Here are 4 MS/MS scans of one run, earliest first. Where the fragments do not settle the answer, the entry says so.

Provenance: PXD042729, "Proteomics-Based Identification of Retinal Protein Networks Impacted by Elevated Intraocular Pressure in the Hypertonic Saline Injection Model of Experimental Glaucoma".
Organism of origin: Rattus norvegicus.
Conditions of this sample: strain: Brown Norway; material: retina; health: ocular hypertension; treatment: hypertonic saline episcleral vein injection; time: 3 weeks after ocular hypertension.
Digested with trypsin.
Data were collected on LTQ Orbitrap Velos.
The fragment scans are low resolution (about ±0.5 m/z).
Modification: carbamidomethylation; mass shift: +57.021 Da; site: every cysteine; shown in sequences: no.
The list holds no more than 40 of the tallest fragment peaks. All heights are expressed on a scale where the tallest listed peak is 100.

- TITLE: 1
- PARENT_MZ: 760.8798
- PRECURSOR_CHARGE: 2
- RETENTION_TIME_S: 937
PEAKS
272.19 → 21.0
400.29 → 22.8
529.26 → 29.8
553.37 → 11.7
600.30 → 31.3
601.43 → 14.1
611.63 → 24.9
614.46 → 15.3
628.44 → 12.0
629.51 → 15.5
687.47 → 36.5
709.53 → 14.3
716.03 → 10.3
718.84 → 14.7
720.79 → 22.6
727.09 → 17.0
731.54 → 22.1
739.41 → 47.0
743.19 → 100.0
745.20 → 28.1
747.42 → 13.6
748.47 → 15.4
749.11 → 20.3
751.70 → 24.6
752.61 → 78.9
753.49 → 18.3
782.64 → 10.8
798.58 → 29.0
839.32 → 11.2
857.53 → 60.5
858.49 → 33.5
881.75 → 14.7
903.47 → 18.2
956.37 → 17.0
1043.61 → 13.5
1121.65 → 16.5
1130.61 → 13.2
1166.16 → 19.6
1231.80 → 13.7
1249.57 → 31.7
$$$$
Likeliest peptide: TSTTSSVVASAEQPR
Assignment confidence: secure
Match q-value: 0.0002 | Species: Rattus norvegicus
Peak assignments: y2 or b3-H2O at 272.19; y3 at 400.29; y4 at 529.26; y5 at 600.30; y5 iso1 at 601.43; y6 at 687.47; precursor-H2O++ at 751.70; y8 at 857.53; y8 iso1 at 858.49; b10-H2O at 903.47; y10 at 1043.61; b12 at 1121.65; y11 at 1130.61; b13 at 1249.57

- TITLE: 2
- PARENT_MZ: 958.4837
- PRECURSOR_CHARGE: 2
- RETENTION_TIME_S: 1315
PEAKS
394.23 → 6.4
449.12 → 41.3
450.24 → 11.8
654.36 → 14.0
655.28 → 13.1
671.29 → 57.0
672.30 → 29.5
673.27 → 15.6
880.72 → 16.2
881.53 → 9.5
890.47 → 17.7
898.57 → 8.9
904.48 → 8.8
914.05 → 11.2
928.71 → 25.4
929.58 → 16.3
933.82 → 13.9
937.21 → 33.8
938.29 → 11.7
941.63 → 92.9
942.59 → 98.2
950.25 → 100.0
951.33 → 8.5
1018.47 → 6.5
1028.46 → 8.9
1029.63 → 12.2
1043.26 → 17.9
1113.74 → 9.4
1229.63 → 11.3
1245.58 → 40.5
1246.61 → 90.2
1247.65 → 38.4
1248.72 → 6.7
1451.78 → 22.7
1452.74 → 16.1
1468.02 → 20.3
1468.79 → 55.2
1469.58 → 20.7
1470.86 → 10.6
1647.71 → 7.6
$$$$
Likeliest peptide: NRTPSDVKELVLDNCR
Assignment confidence: uncertain
Peak assignments: y3 at 449.12; y3 iso1 at 450.24; b6-NH3 at 654.36; b6 at 671.29; b6 iso1 at 672.30; b8 at 898.57; precursor-NH3++ at 950.25; y8 at 1018.47; y10 at 1245.58

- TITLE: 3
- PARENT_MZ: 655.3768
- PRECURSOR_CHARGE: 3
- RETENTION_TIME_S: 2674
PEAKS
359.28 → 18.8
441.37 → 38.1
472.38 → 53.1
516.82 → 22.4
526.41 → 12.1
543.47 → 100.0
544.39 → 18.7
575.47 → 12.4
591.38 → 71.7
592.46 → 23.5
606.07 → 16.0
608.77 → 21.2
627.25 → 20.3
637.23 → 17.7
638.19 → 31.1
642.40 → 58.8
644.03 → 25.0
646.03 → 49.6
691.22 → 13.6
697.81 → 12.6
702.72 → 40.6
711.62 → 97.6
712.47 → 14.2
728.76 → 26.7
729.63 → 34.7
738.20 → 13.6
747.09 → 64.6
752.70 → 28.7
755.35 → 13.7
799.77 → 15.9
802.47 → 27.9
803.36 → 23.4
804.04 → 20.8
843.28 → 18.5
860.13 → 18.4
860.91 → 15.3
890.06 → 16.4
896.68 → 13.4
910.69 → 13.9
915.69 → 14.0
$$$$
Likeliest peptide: GKLPIVNDQDELVAIIAR
Assignment confidence: secure
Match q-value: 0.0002 | Species: Rattus norvegicus
Peak assignments: y3 at 359.28; y4 at 472.38; y5-NH3 at 526.41; y5 at 543.47; y5 iso1 at 544.39; y6 at 642.40; b13++ at 711.62; y13++ at 728.76; b14++ at 747.09; b16++ at 860.13; y16++ at 890.06

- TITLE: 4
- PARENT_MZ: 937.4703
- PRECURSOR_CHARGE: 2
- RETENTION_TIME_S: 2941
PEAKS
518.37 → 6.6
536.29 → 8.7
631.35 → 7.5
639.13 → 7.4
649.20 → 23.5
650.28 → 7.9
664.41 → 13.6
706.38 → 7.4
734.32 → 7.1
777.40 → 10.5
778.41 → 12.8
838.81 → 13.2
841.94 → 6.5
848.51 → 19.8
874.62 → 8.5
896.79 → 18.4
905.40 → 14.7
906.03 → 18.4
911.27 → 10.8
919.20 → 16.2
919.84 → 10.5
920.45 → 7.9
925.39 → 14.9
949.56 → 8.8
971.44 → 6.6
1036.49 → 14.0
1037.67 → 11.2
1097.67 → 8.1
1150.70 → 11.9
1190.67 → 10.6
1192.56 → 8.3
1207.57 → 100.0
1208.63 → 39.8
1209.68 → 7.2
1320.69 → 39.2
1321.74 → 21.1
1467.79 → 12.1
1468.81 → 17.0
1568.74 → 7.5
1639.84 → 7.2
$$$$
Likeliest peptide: M[Oxidation]SATFIGNSTAIQELFK
Assignment confidence: uncertain
Other contenders: MSSTFIGNSTAIQELFK, uncertain; M[Oxidation]ASTFIGNSTAIQELFK, outside chance
Peak assignments for the first candidate: y4-H2O at 518.37; y4 at 536.29; b6-H2O at 649.20; y5 at 664.41; b7-H2O at 706.38; y13++ at 734.32; y6 at 777.40; y7 at 848.51; b9 at 925.39; y8 at 949.56; y9 at 1036.49; y9 iso1 at 1037.67; y10 at 1150.70; y11-NH3 at 1190.67; b12-H2O at 1192.56; y11 at 1207.57; y11 iso1 at 1208.63; y12 at 1320.69; y12 iso1 at 1321.74; y13 at 1467.79; y14 at 1568.74; y15 at 1639.84